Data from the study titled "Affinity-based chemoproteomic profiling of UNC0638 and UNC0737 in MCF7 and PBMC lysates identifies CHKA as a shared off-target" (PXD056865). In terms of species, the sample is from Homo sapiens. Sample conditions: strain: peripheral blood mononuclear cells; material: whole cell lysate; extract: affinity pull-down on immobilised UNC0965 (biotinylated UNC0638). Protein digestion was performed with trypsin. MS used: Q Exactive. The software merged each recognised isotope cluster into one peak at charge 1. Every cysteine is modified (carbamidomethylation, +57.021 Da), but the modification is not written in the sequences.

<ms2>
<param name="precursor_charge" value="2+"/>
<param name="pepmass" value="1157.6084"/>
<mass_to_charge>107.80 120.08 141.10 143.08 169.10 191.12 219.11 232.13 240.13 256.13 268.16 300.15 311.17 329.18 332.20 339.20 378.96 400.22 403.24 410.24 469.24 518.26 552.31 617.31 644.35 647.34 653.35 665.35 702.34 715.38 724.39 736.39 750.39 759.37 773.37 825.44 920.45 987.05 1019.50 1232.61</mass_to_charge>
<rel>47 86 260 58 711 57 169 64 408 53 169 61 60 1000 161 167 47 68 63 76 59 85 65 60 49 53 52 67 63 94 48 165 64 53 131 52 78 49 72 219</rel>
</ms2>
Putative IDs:
- AFLADPSAFVAAAPVAAATTAAPAAA 0.90
Mods: none
Molecular formula: C106H164N26O32
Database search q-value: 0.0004
Source protein: Large ribosomal subunit protein uL10 (RPLP0, P05388)
Protein positions: 267-292
Species: Homo sapiens
Observed mass: 2313.202 Da
Cleavage: one end was not made by the enzyme
Residues the ladder does not order: A1-F2, P6-S7, P14-A21
Assigned peaks: 120.08 = immonium F, 141.10 = AP-CO internal, 143.08 = y2-H2O, 169.10 = AP internal, 191.12 = a2, 219.11 = b2, 232.13 = y3, 240.13 = AAP internal, 256.13 = PSA internal, 268.16 = APV internal, 300.15 = LAD internal, 311.17 = y4-H2O, 329.18 = y4, 332.20 = b3, 339.20 = AAPV internal, 400.22 = y5, 403.24 = b4, 410.24 = PVAAA internal, 518.26 = b5, 702.34 = b7, 773.37 = b8, 920.45 = b9, 1019.50 = b10, 1232.61 = b13